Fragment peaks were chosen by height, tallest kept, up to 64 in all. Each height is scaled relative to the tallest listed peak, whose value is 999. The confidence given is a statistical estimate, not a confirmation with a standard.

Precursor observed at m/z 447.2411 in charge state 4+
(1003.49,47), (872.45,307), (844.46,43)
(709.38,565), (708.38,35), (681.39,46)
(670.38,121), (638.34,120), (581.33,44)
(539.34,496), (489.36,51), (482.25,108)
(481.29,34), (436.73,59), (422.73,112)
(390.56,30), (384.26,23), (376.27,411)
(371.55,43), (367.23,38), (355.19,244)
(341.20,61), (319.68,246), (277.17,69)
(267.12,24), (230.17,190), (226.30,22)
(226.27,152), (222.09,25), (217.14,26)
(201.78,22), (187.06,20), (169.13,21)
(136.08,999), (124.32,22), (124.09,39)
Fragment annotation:
| m/z | ion |
|---|---|
| 136.08 | immonium Y |
| 230.17 | cleaved tag |
| 319.68 | b_4^2+ |
| 355.19 | b_5^2+ |
| 367.23 | b_1 |
| 376.27 | y_1 |
| 436.73 | b_6^2+ |
| 482.25 | b_2 |
| 539.34 | y_2 |
| 581.33 | b_3 |
| 638.34 | b_4 |
| 670.38 | y_3 |
| 681.39 | a_5 |
| 709.38 | b_5 |
| 872.45 | b_6 |
| 1003.49 | b_7 |
Rank 1: [TMT6plex]-HDVGAYMLMYK[TMT6plex]
Confidence: confident
Mods: a TMT 6/10/11-plex tag on the N-terminus and a TMT 6/10/11-plex tag on K11
Chemical formula: C76[13C]8H130N16[15N]2O20S2
Calculated mass: 1784.9359 Da
Matched intensity: 82%
Backbone bonds with an ion: 10 of 10
Source protein: DNA-dependent protein kinase catalytic subunit (PRKDC, P78527)
Protein positions: 3850-3860
Organism: Homo sapiens

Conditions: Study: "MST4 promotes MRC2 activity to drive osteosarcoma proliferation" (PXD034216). This one is from Homo sapiens. Sample details: strain: SaOS-2; material: osteosarcoma cells; tmt mix: MST4 overexpression and empty vector control, three replicates each. Digestion enzyme: trypsin. Fragmentation: HCD; instrument: Orbitrap Fusion.